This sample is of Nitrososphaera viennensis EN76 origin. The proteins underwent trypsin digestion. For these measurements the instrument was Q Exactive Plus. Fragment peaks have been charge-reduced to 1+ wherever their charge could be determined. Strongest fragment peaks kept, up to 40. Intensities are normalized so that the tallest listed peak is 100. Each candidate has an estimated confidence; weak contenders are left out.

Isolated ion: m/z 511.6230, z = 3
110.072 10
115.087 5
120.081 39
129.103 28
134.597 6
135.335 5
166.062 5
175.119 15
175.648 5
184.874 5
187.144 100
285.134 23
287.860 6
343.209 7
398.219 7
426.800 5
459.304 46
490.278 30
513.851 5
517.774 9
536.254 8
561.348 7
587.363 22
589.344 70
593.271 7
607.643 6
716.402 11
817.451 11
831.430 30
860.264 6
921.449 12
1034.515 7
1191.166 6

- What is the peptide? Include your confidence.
  - RSVFVLDEQGKVR | secure

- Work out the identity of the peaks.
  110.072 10 none
115.087 5 none
120.081 39 imm F
129.103 28 none
134.597 6 none
135.335 5 none
166.062 5 none
175.119 15 y1
175.648 5 none
184.874 5 none
187.144 100 none
285.134 23 none
287.860 6 none
343.209 7 b3
398.219 7 none
426.800 5 none
459.304 46 y4
490.278 30 b4
513.851 5 none
517.774 9 none
536.254 8 none
561.348 7 a5
587.363 22 y5
589.344 70 b5
593.271 7 none
607.643 6 none
716.402 11 y6
817.451 11 b7
831.430 30 y7
860.264 6 none
921.449 12 none
1034.515 7 none
1191.166 6 none

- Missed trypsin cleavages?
  2 left uncut: after R1 and K11.

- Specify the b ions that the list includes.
  b3, b4, b5 and b7.

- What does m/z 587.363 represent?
  The peak at m/z 587.363 is the ion y5, which here means the last 5 residues (QGKVR), charge 1+.

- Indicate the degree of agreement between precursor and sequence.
  That is an error of +0.1 ppm, since the calculated m/z is 511.6230.